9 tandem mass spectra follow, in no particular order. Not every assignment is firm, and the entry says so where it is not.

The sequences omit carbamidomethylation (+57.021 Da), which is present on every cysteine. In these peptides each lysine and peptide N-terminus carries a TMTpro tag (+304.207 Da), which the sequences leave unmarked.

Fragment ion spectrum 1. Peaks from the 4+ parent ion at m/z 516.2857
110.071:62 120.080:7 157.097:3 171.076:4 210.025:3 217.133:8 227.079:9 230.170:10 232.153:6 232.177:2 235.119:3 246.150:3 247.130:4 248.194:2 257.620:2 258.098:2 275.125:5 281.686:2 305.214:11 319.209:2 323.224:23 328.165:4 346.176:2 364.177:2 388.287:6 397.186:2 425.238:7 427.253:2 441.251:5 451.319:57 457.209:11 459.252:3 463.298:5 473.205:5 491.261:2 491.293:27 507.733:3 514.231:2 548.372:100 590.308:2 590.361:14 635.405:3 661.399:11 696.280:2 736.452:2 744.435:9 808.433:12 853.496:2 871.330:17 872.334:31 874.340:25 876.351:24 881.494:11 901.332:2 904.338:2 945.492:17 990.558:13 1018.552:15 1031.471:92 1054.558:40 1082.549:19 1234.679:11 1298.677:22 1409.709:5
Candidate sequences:
  WVAM[+15.9949]HHPFTSPK (prob. 99%)
Molecular formula: C84[13C]14H146N20[15N]4O22S; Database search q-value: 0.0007; Order not shown by the fragments: none
Annotation: 451.319 is y1, 548.372 is y2, 635.405 is y3, 736.452 is y4, 491.293 is b1, 590.361 is b2, 661.399 is b3, 808.433 is b4, 945.492 is b5, 1082.549 is b6, 590.308 is b7++, 744.435 is b4-CH4SO, 881.494 is b5-CH4SO, 1018.552 is b6-CH4SO, 1409.709 is b9-H2O, 463.298 is a1, 1054.558 is a6, 235.119 is int. HP, 247.130 is int. HH-CO, 275.125 is int. HH, 328.165 is int. PFT-H2O, 346.176 is int. PFT, 110.071 is imm H, 120.080 is imm F, 305.214 is whole tag

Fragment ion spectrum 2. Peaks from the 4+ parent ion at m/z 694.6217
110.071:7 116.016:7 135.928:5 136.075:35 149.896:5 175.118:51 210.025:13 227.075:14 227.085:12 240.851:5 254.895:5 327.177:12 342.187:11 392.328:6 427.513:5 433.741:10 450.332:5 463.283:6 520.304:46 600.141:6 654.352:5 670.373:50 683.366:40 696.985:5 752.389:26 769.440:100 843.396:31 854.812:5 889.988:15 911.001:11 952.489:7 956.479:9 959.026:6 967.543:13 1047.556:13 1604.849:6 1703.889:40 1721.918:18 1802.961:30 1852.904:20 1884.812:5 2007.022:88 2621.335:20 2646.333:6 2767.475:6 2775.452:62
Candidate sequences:
  SAGYCLVTSANRPLPDVPGANRR (prob. 90%)
Molecular formula: C112[13C]7H196N36[15N]2O36S; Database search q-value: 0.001; Order not shown by the fragments: S1-A2, V7-D16, P18-R22
Annotation: 175.118 is y1, 670.373 is y6, 769.440 is y7, 463.283 is b2, 520.304 is b3, 683.366 is b4, 843.396 is b5, 956.479 is b6, 2007.022 is b16, 327.177 is y6-NH3++, 1703.889 is y16-NH3, 1802.961 is y17-NH3, 2775.452 is precursor, 342.187 is int. ANR, 136.075 is imm Y

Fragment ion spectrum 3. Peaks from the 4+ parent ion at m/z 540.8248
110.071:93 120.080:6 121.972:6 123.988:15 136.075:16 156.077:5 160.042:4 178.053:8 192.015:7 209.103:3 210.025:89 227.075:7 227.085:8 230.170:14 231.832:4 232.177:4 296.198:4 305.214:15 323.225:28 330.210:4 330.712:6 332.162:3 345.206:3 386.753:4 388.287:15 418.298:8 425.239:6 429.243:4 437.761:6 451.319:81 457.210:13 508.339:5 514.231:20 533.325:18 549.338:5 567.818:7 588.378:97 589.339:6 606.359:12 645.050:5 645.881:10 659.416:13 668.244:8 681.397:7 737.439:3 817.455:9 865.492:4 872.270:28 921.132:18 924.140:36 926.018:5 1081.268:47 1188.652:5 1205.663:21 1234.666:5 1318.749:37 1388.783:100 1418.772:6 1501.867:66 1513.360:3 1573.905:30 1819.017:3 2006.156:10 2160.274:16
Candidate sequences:
  LDSPRPYALALAHK (prob. 90%)
Molecular formula: C87[13C]14H164N22[15N]4O25; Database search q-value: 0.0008; Order not shown by the fragments: S3-A10
Annotation: 451.319 is y1, 588.378 is y2, 659.416 is y3, 330.210 is y3++, 386.753 is y4++, 418.298 is b1, 533.325 is b2, 1388.783 is b10, 1501.867 is b11, 2160.274 is precursor, 209.103 is int. AH, 332.162 is int. PYA, 110.071 is imm H, 136.075 is imm Y, 305.214 is whole tag

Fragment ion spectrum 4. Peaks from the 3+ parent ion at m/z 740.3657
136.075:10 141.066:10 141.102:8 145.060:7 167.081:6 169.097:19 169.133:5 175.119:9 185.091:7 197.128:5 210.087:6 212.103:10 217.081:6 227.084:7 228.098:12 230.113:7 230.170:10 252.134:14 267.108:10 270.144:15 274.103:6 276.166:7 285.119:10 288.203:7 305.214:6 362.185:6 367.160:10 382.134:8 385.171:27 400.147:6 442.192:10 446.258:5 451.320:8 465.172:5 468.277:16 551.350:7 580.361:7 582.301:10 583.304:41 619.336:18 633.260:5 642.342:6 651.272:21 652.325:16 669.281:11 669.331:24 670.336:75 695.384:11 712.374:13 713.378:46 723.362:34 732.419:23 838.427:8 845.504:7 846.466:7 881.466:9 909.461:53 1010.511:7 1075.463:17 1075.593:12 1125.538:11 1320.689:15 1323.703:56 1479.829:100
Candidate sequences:
  FVYDTTLPNADETGDTR (prob. 25%)
Annotation: 175.119 is y1, 276.166 is y2, 1075.463 is y10, 551.350 is b2, 136.075 is imm Y, 305.214 is whole tag

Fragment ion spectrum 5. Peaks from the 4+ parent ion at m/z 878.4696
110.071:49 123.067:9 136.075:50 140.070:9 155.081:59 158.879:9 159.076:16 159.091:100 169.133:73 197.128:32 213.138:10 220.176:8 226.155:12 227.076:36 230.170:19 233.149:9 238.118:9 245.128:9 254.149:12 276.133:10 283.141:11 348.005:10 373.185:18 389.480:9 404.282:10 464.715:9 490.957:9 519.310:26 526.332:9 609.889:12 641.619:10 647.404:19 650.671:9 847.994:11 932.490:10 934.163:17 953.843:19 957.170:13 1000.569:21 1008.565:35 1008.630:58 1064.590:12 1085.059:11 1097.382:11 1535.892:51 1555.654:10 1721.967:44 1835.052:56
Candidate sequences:
  VDGKPLSETWLYQYHPFQSPVGPVAS (prob. 90%)
Molecular formula: C152[13C]14H246N34[15N]4O45; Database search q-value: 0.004; Order not shown by the fragments: G3-K4, P5-L6, S7-T9, Y12-S26
Annotation: 404.282 is b1, 519.310 is b2, 1008.630 is b4, 609.889 is b6++, 1535.892 is b9, 1721.967 is b10, 1835.052 is b11, 159.076 is y2-H2O, 155.081 is int. GP, 169.133 is int. PV-CO, 197.128 is int. PV, 245.128 is int. PF, 254.149 is int. PVG, 276.133 is int. FQ, 373.185 is int. PFQ, 110.071 is imm H, 136.075 is imm Y, 159.091 is imm W

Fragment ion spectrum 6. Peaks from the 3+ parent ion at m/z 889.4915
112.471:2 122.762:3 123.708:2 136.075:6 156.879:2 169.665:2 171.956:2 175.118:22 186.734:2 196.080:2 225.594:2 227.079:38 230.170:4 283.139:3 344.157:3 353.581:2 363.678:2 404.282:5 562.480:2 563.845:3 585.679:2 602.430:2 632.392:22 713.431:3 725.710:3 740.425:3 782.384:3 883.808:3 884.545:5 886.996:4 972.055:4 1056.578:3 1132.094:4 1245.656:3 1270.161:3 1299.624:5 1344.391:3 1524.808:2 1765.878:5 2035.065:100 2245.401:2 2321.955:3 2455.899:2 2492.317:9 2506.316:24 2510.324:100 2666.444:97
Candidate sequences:
  VIDLRPGQAIGYNALGYSLADR (prob. 90%)
Molecular formula: C113[13C]7H193N31[15N]2O35; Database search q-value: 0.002; Order not shown by the fragments: I2-D3, L4-R5, P6-I10, G11-A14, L15-G16, Y17-D21
Annotation: 175.118 is y1, 1299.624 is y12, 1765.878 is y17, 2035.065 is y19, 1132.094 is y21++, 404.282 is b1, 632.392 is b3, 886.996 is b14++, 972.055 is b16++, 2492.317 is b21, 344.157 is y3-NH3, 884.545 is b5-NH3, 883.808 is precursor-NH3+++, 2666.444 is precursor, 283.139 is int. PGQ, 136.075 is imm Y

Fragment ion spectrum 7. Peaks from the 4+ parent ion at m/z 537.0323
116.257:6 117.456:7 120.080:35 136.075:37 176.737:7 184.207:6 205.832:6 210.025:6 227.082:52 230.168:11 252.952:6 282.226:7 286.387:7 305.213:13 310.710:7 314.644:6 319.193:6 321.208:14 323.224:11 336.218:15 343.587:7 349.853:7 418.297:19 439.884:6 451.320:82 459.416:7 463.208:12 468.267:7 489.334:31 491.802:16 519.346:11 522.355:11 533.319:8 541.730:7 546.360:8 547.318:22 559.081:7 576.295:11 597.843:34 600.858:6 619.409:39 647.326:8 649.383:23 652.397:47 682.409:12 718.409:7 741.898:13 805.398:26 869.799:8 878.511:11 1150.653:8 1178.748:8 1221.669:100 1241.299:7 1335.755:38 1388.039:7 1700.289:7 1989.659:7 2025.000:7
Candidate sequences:
  IAYVTGGM[+15.9949]GGIGTAICQR (prob. 85%)
Molecular formula: C85[13C]7H154N24[15N]2O28S2; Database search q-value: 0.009; Order not shown by the fragments: V4-I11, G12-T13, C16-R18
Annotation: 463.208 is y3, 576.295 is y4, 647.326 is y5, 805.398 is y7, 418.297 is b1, 489.334 is b2, 652.397 is b3, 136.075 is imm Y, 305.213 is whole tag

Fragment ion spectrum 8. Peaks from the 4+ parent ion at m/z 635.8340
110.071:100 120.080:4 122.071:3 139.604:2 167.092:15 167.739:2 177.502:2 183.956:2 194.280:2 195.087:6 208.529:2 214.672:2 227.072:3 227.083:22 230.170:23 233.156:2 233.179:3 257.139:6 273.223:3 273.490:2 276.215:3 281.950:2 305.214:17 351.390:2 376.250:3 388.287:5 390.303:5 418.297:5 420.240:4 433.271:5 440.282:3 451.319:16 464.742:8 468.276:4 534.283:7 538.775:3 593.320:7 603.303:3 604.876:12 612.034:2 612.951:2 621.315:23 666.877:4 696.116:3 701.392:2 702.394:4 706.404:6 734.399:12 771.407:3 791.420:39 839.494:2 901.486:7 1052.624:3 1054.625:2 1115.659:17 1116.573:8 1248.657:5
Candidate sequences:
  DNSIGHFASVGGRPQDM[+15.9949]K (prob. 90%)
Molecular formula: C96[13C]14H176N28[15N]4O34S; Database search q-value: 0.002; Order not shown by the fragments: F7-M17
Annotation: 451.319 is y1, 420.240 is b1, 534.283 is b2, 621.315 is b3, 734.399 is b4, 791.420 is b5, 464.742 is b6++, 603.303 is b3-H2O, 593.320 is a3, 706.404 is a4, 167.092 is int. GH-CO, 195.087 is int. GH, 110.071 is imm H, 120.080 is imm F, 305.214 is whole tag

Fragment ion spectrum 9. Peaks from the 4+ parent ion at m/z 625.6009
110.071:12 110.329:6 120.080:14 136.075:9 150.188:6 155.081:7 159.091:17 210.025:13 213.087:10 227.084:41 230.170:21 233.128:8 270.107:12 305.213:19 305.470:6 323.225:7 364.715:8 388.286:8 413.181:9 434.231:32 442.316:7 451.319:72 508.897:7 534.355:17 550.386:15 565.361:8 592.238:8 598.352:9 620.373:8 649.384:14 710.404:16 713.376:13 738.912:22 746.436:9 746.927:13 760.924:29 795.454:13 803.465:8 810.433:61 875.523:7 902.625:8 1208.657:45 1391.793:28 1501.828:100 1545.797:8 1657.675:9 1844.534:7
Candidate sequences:
  FESGVLRDPITIGPDM[+15.9949]K (prob. 90%)
Molecular formula: C99[13C]14H185N23[15N]4O33S; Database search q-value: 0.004; Order not shown by the fragments: F1-D8, P9-I12
Annotation: 451.319 is y1, 598.352 is y2, 713.376 is y3, 810.433 is y4, 434.231 is y5++, 1208.657 is b8, 534.355 is y2-CH4SO, 649.384 is y3-CH4SO, 746.436 is y4-CH4SO, 1501.828 is b11-H2O, 155.081 is int. GP, 213.087 is int. DP, 270.107 is int. GPD, 120.080 is imm F, 305.213 is whole tag

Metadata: Protein cleavage by trypsin. Recorded on Orbitrap Exploris 480. The peak lists were processed by MaxQuant, which moves fragments of known charge to their 1+ m/z.